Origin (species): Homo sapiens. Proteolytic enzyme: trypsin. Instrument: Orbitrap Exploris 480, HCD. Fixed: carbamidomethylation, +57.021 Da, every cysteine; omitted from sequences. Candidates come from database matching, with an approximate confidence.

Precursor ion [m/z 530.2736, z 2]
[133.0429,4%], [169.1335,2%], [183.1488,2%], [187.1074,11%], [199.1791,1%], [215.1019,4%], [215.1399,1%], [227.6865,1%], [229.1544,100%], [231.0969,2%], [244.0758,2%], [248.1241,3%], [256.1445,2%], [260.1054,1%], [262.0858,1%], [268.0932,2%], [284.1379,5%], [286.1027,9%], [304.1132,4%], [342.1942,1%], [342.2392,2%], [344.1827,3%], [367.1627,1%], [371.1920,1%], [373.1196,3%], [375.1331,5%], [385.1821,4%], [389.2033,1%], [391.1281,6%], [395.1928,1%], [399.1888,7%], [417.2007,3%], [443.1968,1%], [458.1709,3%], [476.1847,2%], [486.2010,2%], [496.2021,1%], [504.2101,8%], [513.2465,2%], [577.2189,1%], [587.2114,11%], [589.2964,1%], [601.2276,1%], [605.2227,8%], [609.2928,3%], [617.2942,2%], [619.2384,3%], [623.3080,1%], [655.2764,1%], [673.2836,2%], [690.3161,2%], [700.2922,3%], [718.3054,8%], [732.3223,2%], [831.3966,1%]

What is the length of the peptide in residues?
Peptide length = 9 residues.

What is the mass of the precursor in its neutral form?
Computed: 1058.533 Da. Method: (m/z − 1.00728) × 2.

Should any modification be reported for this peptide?
Nope.

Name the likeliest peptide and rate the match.
DVCTELLPL [99%]

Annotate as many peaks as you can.
229.1544	y2
342.2392	y3
215.1019	b2
375.1331	b3
476.1847	b4
605.2227	b5
718.3054	b6
831.3966	b7
458.1709	b4-H2O
587.2114	b5-H2O
700.2922	b6-H2O
187.1074	a2
690.3161	a6
231.0969	TE internal
244.0758	CT-H2O internal
260.1054	VC internal
262.0858	CT internal
344.1827	TEL internal
373.1196	CTE-H2O internal
391.1281	CTE internal
504.2101	CTEL internal
133.0429	imm(C(cam))